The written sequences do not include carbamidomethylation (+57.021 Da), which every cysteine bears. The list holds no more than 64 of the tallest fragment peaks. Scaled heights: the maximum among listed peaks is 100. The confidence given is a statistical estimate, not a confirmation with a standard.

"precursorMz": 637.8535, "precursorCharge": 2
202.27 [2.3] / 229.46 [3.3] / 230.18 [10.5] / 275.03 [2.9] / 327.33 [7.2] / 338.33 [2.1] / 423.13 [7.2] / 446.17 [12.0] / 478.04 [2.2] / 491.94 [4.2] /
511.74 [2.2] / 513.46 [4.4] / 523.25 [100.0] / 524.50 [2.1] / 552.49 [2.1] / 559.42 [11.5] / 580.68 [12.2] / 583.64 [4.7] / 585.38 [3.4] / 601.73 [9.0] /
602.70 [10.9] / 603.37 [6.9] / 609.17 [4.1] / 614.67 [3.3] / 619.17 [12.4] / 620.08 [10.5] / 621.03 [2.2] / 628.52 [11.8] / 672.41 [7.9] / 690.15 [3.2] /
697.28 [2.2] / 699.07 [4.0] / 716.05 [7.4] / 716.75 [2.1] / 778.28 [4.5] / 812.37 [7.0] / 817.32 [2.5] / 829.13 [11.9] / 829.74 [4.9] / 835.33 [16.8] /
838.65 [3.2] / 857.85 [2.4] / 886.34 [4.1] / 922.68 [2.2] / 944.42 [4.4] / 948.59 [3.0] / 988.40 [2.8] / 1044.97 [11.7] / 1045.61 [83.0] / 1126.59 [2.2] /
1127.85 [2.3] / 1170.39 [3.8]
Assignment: NDPLYLLDLAK, confident, 99%
PTMs: none
Chemical formula: C59H95N13O18
Monoisotopic mass: 1273.6918 Da
Error: +0.5 ppm
Cleavages seen: 8 of 10
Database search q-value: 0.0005
Protein: Protein IN2-1 homolog A (Os03g0283200, Q10N44)
Protein positions: 227-237
Residues the ladder does not order: L9-K11
What each peak is: 230.18 -> b(2)+, 423.13 -> b(4)-NH3+, 446.17 -> y(4)+, 523.25 -> y(9)++, 559.42 -> y(5)+, 580.68 -> y(10)++, 585.38 -> b(5)-H2O+, 603.37 -> b(5)+, 628.52 -> precursor-H2O++, 672.41 -> y(6)+, 812.37 -> b(7)-NH3+, 817.32 -> y(7)-H2O+, 835.33 -> y(7)+, 944.42 -> b(8)+, 948.59 -> y(8)+, 1045.61 -> y(9)+

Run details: Sample species: Oryza sativa. The digestion used trypsin. MS/MS acquired on LTQ Orbitrap. The fragment scans are low resolution (about ±0.5 m/z).